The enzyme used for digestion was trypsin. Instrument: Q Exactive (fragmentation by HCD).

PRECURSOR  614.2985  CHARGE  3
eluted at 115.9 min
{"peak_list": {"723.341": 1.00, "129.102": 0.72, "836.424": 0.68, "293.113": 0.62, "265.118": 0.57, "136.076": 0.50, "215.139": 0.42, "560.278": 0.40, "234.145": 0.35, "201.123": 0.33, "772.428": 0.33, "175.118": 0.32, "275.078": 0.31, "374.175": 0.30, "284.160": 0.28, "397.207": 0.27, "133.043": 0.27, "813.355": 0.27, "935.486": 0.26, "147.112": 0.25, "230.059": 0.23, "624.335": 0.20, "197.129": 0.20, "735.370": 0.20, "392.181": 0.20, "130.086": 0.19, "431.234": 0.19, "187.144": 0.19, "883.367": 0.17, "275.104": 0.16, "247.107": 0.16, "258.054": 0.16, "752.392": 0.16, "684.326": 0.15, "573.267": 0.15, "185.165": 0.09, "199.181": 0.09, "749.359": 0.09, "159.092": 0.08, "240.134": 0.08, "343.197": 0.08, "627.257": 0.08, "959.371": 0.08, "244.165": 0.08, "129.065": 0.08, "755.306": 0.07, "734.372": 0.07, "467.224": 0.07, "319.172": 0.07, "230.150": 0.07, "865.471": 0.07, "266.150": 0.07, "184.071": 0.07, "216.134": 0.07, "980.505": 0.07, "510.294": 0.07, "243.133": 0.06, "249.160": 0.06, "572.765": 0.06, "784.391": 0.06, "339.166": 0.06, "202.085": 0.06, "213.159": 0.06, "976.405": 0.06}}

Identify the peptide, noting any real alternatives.
- C(cam)NVTKEEDLQNLYSK, probability 0.99

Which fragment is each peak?
147.112 is y1 +K, 234.145 is y2 +S, 397.207 is y3 +Y, 510.294 is y4 +L, 624.335 is y5 +N, 752.392 is y6 +Q, 865.471 is y7 +L, 980.505 is y8 +D, 734.372 is y12++, 275.078 is b2 +C(cam)N, 976.405 is b8, 129.102 is y1-H2O, 130.086 is y1-NH3, 216.134 is y2-H2O, 735.370 is y6-NH3, 258.054 is b2-NH3, 959.371 is b8-NH3, 133.043 is a1, 136.076 is imm. Y

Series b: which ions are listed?
b2 and b8.

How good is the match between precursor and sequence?
The expected m/z is 614.2964, making the error +3.5 ppm.